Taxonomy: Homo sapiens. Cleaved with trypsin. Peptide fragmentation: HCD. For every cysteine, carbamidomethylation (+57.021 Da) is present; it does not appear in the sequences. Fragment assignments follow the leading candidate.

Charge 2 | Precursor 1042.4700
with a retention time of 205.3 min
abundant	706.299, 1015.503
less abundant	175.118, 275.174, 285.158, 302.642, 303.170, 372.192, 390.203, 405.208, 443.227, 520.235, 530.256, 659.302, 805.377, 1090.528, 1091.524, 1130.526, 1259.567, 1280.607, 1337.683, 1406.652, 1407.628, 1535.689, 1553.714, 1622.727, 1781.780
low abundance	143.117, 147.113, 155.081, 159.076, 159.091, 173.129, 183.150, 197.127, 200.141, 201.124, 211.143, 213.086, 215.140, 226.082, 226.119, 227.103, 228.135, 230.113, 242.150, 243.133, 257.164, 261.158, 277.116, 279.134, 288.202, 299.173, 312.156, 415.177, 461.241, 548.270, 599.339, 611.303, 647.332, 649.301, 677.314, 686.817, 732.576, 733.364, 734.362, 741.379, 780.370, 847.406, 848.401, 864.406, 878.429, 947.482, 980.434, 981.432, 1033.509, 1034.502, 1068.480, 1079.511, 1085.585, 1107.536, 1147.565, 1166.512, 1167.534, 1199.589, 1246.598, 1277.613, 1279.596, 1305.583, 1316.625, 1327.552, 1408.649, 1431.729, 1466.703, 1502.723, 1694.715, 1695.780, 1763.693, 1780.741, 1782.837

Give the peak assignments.
175.118 -> y1 +R | 405.208 -> y3 +TE | 520.235 -> y4 +D | 706.299 -> y6 +GE | 805.377 -> y7 +V | 1015.503 -> y9 +PL | 1130.526 -> y10 +D | 1259.567 -> y11 +E | 1406.652 -> y12 +F | 1535.689 -> y13 +E | 1622.727 -> y14 +S | 1166.512 -> b10 | 1279.596 -> b11 +L | 611.303 -> internal-PLVGED

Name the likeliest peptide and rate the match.
- [Carbamyl]-LFSASEFEDPLVGEDTER	99%

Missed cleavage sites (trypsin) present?
No site was missed.

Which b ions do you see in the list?
b10 and b11.

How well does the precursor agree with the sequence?
m/z calculated: 1042.4764. Resulting error: -6.1 ppm.